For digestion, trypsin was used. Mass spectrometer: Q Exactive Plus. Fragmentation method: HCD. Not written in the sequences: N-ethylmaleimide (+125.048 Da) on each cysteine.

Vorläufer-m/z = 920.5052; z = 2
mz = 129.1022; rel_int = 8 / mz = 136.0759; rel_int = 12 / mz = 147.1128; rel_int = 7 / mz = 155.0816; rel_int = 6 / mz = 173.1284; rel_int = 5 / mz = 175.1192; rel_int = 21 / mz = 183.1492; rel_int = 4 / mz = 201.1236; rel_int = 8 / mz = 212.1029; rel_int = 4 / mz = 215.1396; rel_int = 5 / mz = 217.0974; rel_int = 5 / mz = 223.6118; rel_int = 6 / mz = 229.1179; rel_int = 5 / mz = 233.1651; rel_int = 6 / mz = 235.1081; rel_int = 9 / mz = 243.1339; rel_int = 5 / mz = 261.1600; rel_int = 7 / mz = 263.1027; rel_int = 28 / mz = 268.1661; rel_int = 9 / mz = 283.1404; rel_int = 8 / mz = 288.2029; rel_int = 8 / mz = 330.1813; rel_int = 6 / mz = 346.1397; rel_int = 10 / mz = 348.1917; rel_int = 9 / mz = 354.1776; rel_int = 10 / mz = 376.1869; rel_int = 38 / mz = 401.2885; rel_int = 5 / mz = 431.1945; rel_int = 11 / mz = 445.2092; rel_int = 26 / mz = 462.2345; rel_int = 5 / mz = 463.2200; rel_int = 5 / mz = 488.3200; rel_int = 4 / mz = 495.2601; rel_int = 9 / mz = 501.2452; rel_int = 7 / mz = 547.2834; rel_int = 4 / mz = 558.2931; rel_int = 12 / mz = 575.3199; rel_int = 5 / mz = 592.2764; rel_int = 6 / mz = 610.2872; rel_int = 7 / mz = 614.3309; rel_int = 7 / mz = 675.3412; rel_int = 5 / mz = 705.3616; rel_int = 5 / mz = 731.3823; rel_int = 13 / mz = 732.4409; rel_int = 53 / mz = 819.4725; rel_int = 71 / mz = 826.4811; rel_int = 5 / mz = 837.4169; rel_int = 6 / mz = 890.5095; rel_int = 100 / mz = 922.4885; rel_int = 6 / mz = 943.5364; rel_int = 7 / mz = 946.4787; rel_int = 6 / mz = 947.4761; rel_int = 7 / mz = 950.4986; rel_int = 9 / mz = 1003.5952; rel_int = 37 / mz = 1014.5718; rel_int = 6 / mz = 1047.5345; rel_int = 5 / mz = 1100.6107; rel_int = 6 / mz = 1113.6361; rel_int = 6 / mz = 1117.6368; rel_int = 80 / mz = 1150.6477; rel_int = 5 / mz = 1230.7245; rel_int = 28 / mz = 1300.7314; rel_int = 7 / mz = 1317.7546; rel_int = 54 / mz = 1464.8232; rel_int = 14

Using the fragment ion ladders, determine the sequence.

The precursor at m/z 920.5052 with charge 2+ has a neutral mass of 1838.996 Da.

y ladder as read from the C-terminus, with water plus a proton (19.018) as the base:
y1 175.1192: +156.1014 = R
y2 288.2029: +113.0837 = L/I
y3 401.2885: +113.0856 = L/I
y4 488.3200: +87.0315 = S
y6 732.4409: +244.1209 = a gap that fits F + P, or L/I + M (order open)
y7 819.4725: +87.0316 = S
y8 890.5095: +71.0370 = A
y9 1003.5952: +113.0857 = L/I
y10 1117.6368: +114.0416 = N
y11 1230.7245: +113.0877 = L/I
y12 1317.7546: +87.0301 = S
y13 1464.8232: +147.0686 = F
Difference between MH+ and the last y ion: 375.18 = unidentified residues

b ions in order from the N-terminus, measured from a proton (1.007):
b2 263.1027: +262.0954 = a gap that fits D + F, or M + M (order open)
b3 376.1869: +113.0842 = L/I
b5 610.2872: +234.1003 = a gap that fits A + Y, or F + S, or H + P (order open)
b7 837.4169: +227.1297 = a gap that fits A + R, or L/I + N, or Q + V (order open)
b8 950.4986: +113.0817 = L/I

These singly charged ions give only part of the sequence: [262.0954]LFSLNLAS[244.1209]SLLR. L = Leu or Ile.

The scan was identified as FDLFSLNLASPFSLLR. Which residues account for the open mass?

- FD: calculated 262.095, observed 262.0954
- PF: calculated 244.121, observed 244.1209
The whole peptide comes to 1838.993 Da, against 1838.996 measured.

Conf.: 99%
Annotation: y(1) (175.1192), y(2) (288.2029), y(3) (401.2885), y(4) (488.3200), y(6) (732.4409), y(7) (819.4725), y(8) (890.5095), y(9) (1003.5952), y(10) (1117.6368), y(11) (1230.7245), y(12) (1317.7546), y(13) (1464.8232), b(2) (263.1027), b(3) (376.1869), b(5) (610.2872), b(7) (837.4169), b(8) (950.4986), y(10)-NH3 (1100.6107), y(12)-NH3 (1300.7314), b(5)-H2O (592.2764), b(6)-H2O (705.3616), a(2) (235.1081), a(3) (348.1917), internal SL-CO (173.1284), internal SL (201.1236), internal DL (229.1179), internal LF-CO (233.1651), internal LF (261.1600), internal FSLN (462.2345), internal DLFS (463.2200)